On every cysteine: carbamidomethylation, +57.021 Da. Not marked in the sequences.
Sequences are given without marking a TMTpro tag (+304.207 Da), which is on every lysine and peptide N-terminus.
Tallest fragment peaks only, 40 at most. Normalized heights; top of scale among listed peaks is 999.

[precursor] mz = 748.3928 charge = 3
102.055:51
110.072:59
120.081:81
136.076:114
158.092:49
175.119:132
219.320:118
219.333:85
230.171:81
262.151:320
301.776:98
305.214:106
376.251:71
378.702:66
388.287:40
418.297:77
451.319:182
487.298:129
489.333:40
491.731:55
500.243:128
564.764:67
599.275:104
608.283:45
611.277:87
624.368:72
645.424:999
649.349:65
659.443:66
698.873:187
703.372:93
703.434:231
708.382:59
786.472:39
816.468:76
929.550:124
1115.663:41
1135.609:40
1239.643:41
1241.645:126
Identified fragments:
102.055  imm(E)
110.072  imm(H)
158.092  y1-NH3
175.119  y1
305.214  tag ion
376.251  b1
378.702  b4^2
487.298  y5
491.731  b6-NH3^2
500.243  b6^2
564.764  b7^2
599.275  b8-H2O^2
608.283  b8^2
703.372  y7
816.468  y8
929.550  y9
Suggested sequence: AHENQDESVLLTDALAGR (secure)
Chemical formula: C88[13C]7H156N26[15N]2O34 | Calculated monoisotopic mass: 2242.1514 Da | Precursor error: +2.3 ppm | Matched intensity: 29% | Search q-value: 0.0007 | Observed mass: 2242.157 Da

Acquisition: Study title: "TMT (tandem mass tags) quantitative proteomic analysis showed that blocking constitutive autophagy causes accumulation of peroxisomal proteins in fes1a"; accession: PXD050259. The sample was prepared from Arabidopsis thaliana. Conditions of this sample: material: seedlings; medium: MS solid medium. The proteins were cleaved with trypsin. Spectra were recorded on Q Exactive HF using HCD fragmentation.